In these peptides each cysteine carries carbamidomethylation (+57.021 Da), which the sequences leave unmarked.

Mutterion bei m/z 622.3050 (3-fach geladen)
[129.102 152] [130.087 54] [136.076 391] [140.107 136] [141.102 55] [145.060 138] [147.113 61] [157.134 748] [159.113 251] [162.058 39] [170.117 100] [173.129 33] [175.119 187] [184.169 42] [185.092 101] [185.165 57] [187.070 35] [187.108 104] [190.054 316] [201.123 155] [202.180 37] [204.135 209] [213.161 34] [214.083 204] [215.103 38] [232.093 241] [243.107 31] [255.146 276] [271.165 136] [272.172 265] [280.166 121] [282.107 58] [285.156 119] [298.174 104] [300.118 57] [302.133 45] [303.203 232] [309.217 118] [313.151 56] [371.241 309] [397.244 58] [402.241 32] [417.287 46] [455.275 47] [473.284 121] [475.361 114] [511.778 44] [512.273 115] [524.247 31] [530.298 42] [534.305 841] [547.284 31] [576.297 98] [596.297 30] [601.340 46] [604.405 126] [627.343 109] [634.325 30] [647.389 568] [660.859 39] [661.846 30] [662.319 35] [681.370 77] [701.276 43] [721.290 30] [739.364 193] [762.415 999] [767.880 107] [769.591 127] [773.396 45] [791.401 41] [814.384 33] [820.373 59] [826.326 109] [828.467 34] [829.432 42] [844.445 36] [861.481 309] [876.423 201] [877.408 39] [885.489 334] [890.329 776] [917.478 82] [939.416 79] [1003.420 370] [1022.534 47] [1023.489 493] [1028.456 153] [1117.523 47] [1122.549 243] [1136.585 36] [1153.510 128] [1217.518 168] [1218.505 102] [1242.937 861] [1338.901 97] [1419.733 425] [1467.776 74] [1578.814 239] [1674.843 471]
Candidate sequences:
1. SGSVDPSLVFHYASDVGK, 99%
Modifications: none
Molecular formula: C83H125N21O28
Precursor mass error: -3.8 ppm
Bond coverage: 13 of 17
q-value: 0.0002
Observed mass: 1863.893 Da
Stretches of unproven order: S1-G2, S7-L8, A13-D15
Peak identities:
129.102 → y1-H2O
130.087 → y1-NH3
136.076 → imm(Y)
145.060 → b2
147.113 → y1
187.108 → y2-NH3
204.135 → y2
214.083 → b3-H2O
232.093 → b3
280.166 → int. PSL-H2O
282.107 → int. DPS-H2O
298.174 → int. PSL
300.118 → int. DPS
302.133 → int. SVD
303.203 → y3
313.151 → b4-H2O
397.244 → int. PSLV
576.297 → y6
661.846 → y12²⁺
681.370 → int. PSLVFH
739.364 → y7
767.880 → y14²⁺
876.423 → y8
1023.489 → y9
1122.549 → y10
1419.733 → y13

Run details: The biological material was derived from Verticillium dahliae JR2. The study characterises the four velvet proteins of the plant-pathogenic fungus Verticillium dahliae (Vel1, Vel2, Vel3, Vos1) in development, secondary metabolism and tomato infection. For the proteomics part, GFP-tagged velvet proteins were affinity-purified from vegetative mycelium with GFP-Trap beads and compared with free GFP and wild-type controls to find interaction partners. Sample details: strain: JR2; material: mycelium; medium: potato dextrose medium; time: 72 h growth; extract: GFP-Trap affinity pull-down. Digestion enzyme: trypsin. Note that the instrument was Q Exactive HF. Peaks come from MaxQuant's processed lists, in which most multiply charged fragments are given as 1+.